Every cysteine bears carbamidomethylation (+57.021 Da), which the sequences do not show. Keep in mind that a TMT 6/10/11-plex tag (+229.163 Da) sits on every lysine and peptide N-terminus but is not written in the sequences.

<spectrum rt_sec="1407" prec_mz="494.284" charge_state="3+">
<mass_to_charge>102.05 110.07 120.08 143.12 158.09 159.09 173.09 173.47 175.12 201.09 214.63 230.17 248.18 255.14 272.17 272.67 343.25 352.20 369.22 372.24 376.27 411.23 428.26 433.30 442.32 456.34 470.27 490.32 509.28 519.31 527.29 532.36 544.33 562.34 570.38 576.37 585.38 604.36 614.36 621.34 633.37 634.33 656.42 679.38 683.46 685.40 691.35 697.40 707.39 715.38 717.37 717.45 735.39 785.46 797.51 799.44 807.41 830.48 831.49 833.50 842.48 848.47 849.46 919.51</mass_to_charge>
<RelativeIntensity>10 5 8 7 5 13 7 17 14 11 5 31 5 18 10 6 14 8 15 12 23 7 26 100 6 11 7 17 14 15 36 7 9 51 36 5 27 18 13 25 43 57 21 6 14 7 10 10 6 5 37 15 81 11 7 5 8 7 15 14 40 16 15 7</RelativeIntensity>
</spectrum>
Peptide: AAFDTLAEGK - 0.99
Mods: only the fixed ones | Calculated monoisotopic mass: 1479.8339 Da | Cleavages seen: 8 of 9 | Protein: Isocitrate dehydrogenase [NAD] subunit 2, mitochondrial (CTHT_0033640, G0S5U4) | Protein positions: 350-359 | Neutral mass: 1479.830 Da
Ions assigned:
y_1 +K	376.27
y_2 +G	433.30
y_3 +E	562.34
y_4 +A	633.37
b_2 +AA	372.24
b_3 +F	519.31
b_4 +D	634.33
b_5 +T	735.39
b_6 +L	848.47
b_7 +A	919.51
y_3-H2O	544.33
y_3-H2O^2	272.67
y_6-NH3	830.48
b_5-H2O	717.37
a_5	707.39
AE-CO internal	173.09
AE internal	201.09
imm. E	102.05
imm. F	120.08
intact tag	230.17
Likely co-fragmented peptide: LVAGINASVPGVR (3+), giving y_1 175.12, y_4 428.26, b_2 442.32, b_4 570.38, y_6 614.36, b_5 683.46, y_7 685.40, b_6 797.51, y_8 799.44

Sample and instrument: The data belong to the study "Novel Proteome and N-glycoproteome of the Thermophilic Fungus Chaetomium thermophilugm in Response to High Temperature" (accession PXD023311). Taxonomy: Thermochaetoides thermophila. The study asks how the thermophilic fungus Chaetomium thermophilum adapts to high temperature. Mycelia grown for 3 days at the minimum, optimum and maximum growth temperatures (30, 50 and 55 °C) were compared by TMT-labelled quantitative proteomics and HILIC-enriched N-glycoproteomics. Recorded for this sample: strain: CGMCC 3.17990; material: mycelium; medium: CCM medium; time: 3 days growth; temperature: 30, 50 and 55 °C mixed in one TMT set; fraction: 17. The proteins underwent trypsin digestion. Data were collected with HCD fragmentation on Q Exactive Plus.